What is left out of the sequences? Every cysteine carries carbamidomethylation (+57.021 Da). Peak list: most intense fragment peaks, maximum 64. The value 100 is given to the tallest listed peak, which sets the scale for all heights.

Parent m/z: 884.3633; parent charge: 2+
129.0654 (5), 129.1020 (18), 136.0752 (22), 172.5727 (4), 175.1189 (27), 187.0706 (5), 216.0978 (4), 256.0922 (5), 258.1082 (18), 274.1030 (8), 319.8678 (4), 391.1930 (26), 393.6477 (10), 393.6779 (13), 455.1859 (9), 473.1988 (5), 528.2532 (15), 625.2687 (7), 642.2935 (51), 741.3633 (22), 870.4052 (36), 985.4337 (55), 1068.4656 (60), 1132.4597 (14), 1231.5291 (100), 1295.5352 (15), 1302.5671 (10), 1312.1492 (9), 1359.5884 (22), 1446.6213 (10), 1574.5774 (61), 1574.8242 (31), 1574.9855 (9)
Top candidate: AGESGAYM[+15.9949]DEVNHTDR
Posterior probability: 99%
PTMs: oxidation on M8 | Molecular formula: C70H106N22O30S | Mass error: -2.6 ppm | Matched intensity: 78% | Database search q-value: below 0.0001 | Protein match: ANK_REP_REGION domain-containing protein (A0A3Q0KJ74) | Residues: 182-197 | Protein's organism: Schistosoma mansoni
Interpreted peaks: 129.07: b2; 136.08: immonium Y; 175.12: y1; 187.07: internal GE; 216.10: internal SGA; 256.09: internal GES-H2O; 258.11: b3; 274.10: internal GES; 391.19: y3; 455.19: b6-H2O; 473.20: b6; 528.25: y4; 625.27: y5-NH3; 642.29: y5; 741.36: y6; 870.41: y7; 985.43: y8; 1068.47: y9-CH4SO; 1132.46: y9; 1231.53: y10-CH4SO; 1295.54: y10; 1302.57: y11-CH4SO; 1359.59: y12-CH4SO; 1446.62: y13-CH4SO

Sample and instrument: Source species: Schistosoma mansoni. The sample: material: esophageal fragment of adult worm; time: adult, 45 days after mouse infection. Cleavage enzyme: trypsin. Tandem mass spectra were obtained on Q Exactive HF.